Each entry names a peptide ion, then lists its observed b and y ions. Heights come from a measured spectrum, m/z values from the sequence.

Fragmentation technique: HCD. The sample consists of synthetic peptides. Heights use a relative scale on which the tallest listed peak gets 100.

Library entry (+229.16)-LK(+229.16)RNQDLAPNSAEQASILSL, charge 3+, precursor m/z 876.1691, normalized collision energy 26
132.102 8 y1
219.134 52 y2
332.218 28 y3
607.375 28 b6++
663.917 12 b7++
804.983 12 b10++
848.499 16 b11++
884.018 36 b12++
948.539 84 b13++
1012.568 44 b14++
1048.087 48 b15++
1091.603 100 b16++
1148.145 76 b17++
1204.687 28 b18++
1229.637 4 y12

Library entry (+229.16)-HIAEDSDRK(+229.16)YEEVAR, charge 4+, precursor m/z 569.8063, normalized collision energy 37
175.119 34 y1
240.660 6 b2++
276.179 3 b3++
345.224 9 y3
367.229 31 b1
398.214 3 b5++
427.249 31 y8+++
474.267 9 y4
480.313 12 b2
494.602 100 y10+++
532.944 28 y11+++
551.350 6 b3
562.319 19 y7++
577.294 6 b8++
599.637 3 y13+++
601.653 3 b11+++
637.332 16 y14+++
640.370 6 y8++
644.667 22 b12+++
677.690 16 b13+++
680.393 9 b4
701.369 28 b14+++
741.399 9 y10++
766.373 6 y6
795.420 34 b5
898.952 12 y13++
955.495 16 y14++
997.479 6 b7

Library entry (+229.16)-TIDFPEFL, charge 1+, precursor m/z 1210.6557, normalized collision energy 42
132.102 2 y1
279.170 4 y2
331.218 65 b1
444.302 18 b2
559.329 100 b3
706.397 3 b4
803.450 1 b5

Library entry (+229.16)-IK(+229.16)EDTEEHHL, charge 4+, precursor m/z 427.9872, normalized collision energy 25
132.102 7 y1
268.135 7 y4++
269.161 15 y2
350.760 29 b2++
383.180 17 y6++
406.220 19 y3
415.281 19 b3++
472.794 100 b4++
523.318 49 b5++
526.616 10 b9+++
535.262 24 y4
587.840 29 b6++
652.361 10 b7++
720.890 20 b8++

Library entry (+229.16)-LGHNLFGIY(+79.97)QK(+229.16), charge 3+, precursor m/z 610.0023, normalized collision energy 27
269.171 3 b3++
326.192 67 b4++
343.254 5 b1
374.186 6 y3++
376.276 43 y1
382.734 100 b5++
430.728 31 y4++
456.269 46 b6++
459.238 50 y5++
484.779 89 b7++
504.334 30 y2
532.773 55 y6++
537.335 12 b3
541.321 28 b8++
589.315 9 y7++
651.378 12 b4
662.836 27 b9++
726.866 8 b10++
747.364 70 y3
764.462 25 b5
860.448 13 y4
911.530 20 b6
917.469 61 y5
968.552 10 b7
1064.538 22 y6
1081.636 3 b8

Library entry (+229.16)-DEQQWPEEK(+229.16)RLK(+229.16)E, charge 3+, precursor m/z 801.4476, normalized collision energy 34
148.060 4 y1
345.197 100 b1
387.755 4 y4++
474.240 54 b2
505.318 14 y2
566.384 82 y5++
602.298 51 b3
618.402 17 y3
630.906 41 y6++
695.427 3 y7++
730.357 85 b4
743.953 50 y8++
774.503 6 y4
836.993 22 y9++
892.970 8 b10++
901.022 10 y10++
916.436 39 b5
949.512 4 b11++
965.052 16 y11++
1029.573 30 y12++
1131.761 5 y5
1142.532 11 b7
1271.574 5 b8
1486.899 17 y8

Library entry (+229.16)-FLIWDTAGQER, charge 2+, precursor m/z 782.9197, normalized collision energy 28
175.119 27 y1
304.162 3 y2
377.239 37 b1
489.242 5 y4
490.323 44 b2
560.279 4 y5
603.407 52 b3
661.326 100 y6
776.353 15 y7
904.513 71 b5
962.433 37 y8
1005.561 7 b6
1075.517 23 y9
1133.619 4 b8
1188.601 22 y10
1261.678 4 b9
1390.720 8 b10

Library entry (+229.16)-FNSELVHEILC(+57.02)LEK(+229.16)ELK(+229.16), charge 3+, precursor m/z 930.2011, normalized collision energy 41
376.276 39 y1
377.239 19 b1
488.334 4 y4++
489.360 16 y2
491.282 19 b2
528.787 13 b7++
578.314 17 b3
593.309 21 b8++
618.402 11 y3
649.851 1 b9++
707.356 100 b4
820.440 84 b5
919.509 70 b6
935.547 3 y11++
975.660 9 y4
1056.568 11 b7
1104.703 5 y5
1185.610 12 b8
1217.787 4 y6
1298.694 4 b9
1377.818 4 y7
1411.778 2 b10
1490.902 4 y8